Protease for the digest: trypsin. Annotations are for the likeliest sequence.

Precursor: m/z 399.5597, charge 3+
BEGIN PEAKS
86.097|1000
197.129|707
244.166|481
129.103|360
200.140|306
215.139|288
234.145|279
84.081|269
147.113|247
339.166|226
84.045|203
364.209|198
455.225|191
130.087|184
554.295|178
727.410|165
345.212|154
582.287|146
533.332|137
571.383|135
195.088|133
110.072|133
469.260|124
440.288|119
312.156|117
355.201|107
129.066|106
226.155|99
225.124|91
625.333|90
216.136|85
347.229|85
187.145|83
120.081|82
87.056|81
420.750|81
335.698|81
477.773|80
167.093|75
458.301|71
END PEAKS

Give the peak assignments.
{"y1": 147.11, "y2": 234.15, "y3": 347.23, "y5": 533.33, "y6(2+)": 335.70, "y7": 727.41, "y7(2+)": 364.21, "y8(2+)": 420.75, "y9(2+)": 477.77, "y1-H2O": 129.10, "y1-NH3": 130.09, "y2-H2O": 216.14, "y7-H2O(2+)": 355.20, "y9-NH3(2+)": 469.26, "b2-H2O": 225.12, "b3-H2O": 339.17, "a2": 215.14, "int GH-CO": 167.09, "int GH": 195.09, "Imm-E-H2O": 84.05, "Imm-K-NH3": 84.08, "Imm-L/I": 86.10, "Imm-N": 87.06, "Imm-H": 110.07}

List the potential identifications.
ELNIGHSVISK (0.99)
Probable co-eluting peptide: NKPDVALLTPK, 3+, precursor 399.24. Ions: y2 244.17, y3 345.21, b4 455.23, y4 458.30, b5 554.30, y5 571.38, b6 625.33